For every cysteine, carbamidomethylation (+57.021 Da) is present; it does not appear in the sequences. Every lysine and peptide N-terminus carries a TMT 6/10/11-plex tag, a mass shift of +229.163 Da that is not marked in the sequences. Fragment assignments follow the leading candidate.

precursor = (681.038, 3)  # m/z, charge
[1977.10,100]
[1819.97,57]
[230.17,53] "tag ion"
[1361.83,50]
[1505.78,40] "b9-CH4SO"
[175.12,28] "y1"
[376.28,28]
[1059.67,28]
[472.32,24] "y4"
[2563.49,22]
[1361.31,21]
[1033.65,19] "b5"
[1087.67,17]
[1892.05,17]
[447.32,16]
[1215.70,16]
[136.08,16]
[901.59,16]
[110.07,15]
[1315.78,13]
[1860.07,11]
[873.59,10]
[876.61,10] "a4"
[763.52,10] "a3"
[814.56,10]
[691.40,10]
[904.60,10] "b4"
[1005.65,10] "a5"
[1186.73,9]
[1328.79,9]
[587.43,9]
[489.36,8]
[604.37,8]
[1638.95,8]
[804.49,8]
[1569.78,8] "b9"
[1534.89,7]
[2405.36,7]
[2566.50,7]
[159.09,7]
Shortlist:
#1 GKFLEM(+15.99)CNDLLAR [90%]
Modifications: oxidation on M6 | Matched intensity: 27% | From protein: Heat shock 70 kDa protein 4 (HSPA4, P34932) | Precursor neutral mass: 2040.092 Da

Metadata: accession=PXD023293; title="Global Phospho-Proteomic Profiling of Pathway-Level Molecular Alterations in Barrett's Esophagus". Derived from Homo sapiens. Recorded for this sample: material: esophageal biopsy; multiplexed: Barrett's esophagus, paired adjacent normal and non-Barrett's control biopsies. Digested with trypsin. Acquisition instrument: Q Exactive HF-X. Multiply charged fragments may be listed at their singly charged m/z, since the data were charge-deconvoluted.